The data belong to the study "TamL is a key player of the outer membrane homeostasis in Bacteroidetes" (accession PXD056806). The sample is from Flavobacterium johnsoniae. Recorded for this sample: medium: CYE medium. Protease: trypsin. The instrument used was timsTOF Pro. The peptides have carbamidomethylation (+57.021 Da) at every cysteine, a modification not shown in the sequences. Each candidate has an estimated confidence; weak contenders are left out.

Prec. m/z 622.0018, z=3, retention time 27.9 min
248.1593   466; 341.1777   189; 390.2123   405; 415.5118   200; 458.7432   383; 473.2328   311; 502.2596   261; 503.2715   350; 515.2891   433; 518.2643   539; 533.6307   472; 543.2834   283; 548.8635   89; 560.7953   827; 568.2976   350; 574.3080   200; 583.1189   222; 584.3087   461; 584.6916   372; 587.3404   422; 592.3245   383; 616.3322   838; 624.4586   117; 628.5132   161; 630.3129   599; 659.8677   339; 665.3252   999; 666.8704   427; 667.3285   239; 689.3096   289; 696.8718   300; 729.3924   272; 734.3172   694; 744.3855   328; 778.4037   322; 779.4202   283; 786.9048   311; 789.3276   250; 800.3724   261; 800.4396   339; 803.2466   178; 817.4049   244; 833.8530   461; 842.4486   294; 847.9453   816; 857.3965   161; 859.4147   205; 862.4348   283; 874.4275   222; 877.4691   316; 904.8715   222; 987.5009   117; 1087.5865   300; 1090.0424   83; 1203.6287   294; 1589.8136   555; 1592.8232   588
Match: LGTSQKEDKVIFGADQK, 0.99
Calculated monoisotopic mass: 1862.9738 Da | Error: +5.2 ppm | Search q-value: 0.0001 | Stretches of unproven order: L1-T3, S4-E7, G13-D15, Q16-K17
Peak annotations: 341.1777 b4-H2O; 473.2328 SQKE internal; 518.2643 y5; 560.7953 y10²⁺; 616.3322 precursor-NH3³⁺; 665.3252 y6; 729.3924 b14-NH3²⁺; 744.3855 b7; 778.4037 y7; 786.9048 b15-NH3²⁺; 859.4147 b8; 877.4691 y8; 987.5009 b9; 1589.8136 b15; 1592.8232 y14